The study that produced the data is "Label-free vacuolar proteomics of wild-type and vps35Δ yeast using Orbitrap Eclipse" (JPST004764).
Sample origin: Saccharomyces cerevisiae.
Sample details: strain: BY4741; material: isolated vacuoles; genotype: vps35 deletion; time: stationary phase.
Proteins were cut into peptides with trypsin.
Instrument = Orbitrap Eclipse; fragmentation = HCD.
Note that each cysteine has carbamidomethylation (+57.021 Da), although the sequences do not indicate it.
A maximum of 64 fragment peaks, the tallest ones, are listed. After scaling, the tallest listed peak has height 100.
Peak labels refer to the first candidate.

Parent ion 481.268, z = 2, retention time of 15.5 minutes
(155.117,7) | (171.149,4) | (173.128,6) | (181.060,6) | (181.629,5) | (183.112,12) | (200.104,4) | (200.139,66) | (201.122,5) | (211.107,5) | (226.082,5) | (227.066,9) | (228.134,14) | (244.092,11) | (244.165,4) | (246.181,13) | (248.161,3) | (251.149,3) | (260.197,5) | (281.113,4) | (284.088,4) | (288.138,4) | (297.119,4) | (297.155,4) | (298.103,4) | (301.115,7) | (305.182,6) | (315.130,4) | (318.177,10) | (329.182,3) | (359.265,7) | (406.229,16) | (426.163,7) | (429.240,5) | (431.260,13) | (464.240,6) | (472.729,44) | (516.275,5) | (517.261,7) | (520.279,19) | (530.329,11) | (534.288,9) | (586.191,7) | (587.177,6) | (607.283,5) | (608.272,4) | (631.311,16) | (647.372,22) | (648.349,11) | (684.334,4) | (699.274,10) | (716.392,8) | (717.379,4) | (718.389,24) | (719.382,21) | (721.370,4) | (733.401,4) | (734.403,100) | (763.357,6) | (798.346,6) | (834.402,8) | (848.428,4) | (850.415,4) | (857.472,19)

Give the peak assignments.
y(2) (248.161) | y(3) (305.182) | y(4) (406.229) | y(5) (534.288) | y(6) (647.372) | y(7) (734.403) | b(2) (228.134) | y(5)-H2O (516.275) | y(5)-NH3 (517.261) | y(7)-H2O (716.392) | y(7)-NH3 (717.379) | b(2)-NH3 (211.107) | b(3)-H2O (297.155) | a(2) (200.139) | internal SLQ (329.182)

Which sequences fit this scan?
NLSLQTGTK
Assignment confidence: 0.99

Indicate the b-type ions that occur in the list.
b2.